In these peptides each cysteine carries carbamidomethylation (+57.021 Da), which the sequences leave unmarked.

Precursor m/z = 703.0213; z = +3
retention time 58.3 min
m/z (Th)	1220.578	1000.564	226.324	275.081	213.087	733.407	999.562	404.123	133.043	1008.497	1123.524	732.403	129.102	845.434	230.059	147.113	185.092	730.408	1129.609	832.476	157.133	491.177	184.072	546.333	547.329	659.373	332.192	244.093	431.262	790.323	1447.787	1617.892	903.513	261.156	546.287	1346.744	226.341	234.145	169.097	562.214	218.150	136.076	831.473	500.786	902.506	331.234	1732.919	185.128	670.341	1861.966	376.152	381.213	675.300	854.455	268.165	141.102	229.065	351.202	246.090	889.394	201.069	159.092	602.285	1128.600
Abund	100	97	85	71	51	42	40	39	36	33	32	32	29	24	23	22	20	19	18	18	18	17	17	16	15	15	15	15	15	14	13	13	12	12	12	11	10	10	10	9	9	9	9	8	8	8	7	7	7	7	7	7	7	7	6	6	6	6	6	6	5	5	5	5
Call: MNEDGLTPEQRVDKIFSK
Probability correct: 0.90
Modified residues: none | Error: +0.2 ppm | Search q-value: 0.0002 | Source protein: Visinin-like protein 1 (Vsnl1, P62762) | Location: 140-157 | Taxon: Rattus norvegicus | Neutral mass: 2106.042 Da | Residues the ladder does not order: M1-N2, G5-L6, P8-I15
Identified fragments:
* 129.102 = y1-H2O
* 147.113 = y1
* 229.065 = b2-NH3
* 234.145 = y2
* 246.090 = b2
* 381.213 = y3
* 1346.744 = y11
* 1447.787 = y12
* 1617.892 = y14
* 1732.919 = y15
* 1861.966 = y16
Apparently also in the isolation window: LAPDYDALDVANK (2+), giving b2 185.128, y2 261.156, y3 332.192, y4 431.262, y5 546.287, y6 659.373, b6 675.300, y7 730.408, y8 845.434, y9 1008.497, y10 1123.524, y11 1220.578

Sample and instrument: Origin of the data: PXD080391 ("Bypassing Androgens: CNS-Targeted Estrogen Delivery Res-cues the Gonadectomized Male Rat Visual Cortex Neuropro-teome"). The analysed material came from Rattus norvegicus. Sample conditions: strain: Brown Norway; material: visual cortex; treatment: orchiectomy. Peptides were produced with trypsin as the protease. Instrument of acquisition: Orbitrap Exploris 480.